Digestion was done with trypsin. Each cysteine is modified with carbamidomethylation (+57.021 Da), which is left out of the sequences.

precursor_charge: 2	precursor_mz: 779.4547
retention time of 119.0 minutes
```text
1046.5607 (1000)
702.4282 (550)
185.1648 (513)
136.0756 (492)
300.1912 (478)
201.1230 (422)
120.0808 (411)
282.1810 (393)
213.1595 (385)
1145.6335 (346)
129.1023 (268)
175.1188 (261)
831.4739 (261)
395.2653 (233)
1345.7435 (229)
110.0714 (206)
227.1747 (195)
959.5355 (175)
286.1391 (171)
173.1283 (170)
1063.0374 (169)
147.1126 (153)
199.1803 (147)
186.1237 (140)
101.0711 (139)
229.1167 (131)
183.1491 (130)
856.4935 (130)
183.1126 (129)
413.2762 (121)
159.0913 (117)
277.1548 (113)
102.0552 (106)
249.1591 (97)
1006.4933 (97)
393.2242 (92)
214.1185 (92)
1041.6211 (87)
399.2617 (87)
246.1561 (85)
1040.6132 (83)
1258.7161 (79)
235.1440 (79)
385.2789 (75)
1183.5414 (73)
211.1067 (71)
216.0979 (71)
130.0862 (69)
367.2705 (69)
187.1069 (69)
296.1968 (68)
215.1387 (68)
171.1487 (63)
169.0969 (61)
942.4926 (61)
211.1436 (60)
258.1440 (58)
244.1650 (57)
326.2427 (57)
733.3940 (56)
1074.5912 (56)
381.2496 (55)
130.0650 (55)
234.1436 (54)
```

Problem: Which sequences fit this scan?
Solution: VISLVSQEPVLFAR
Match confidence: very strong, 99%

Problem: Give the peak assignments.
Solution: 101.0711 (Q immonium), 102.0552 (E immonium), 120.0808 (F immonium), 169.0969 (int(VS-H2O)), 173.1283 (int(IS-CO)), 175.1188 (y1), 183.1126 (int(IS-H2O)), 185.1648 (a2), 187.1069 (int(VS)), 201.1230 (int(IS)), 213.1595 (b2), 216.0979 (int(SQ)), 246.1561 (y2), 282.1810 (b3-H2O), 300.1912 (b3), 385.2789 (a4), 393.2242 (y3), 395.2653 (b4-H2O), 413.2762 (b4), 702.4282 (y6), 831.4739 (y7), 942.4926 (y8-NH3), 959.5355 (y8), 1046.5607 (y9), 1145.6335 (y10), 1258.7161 (y11), 1345.7435 (y12)

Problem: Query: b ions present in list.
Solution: b2, b3 and b4.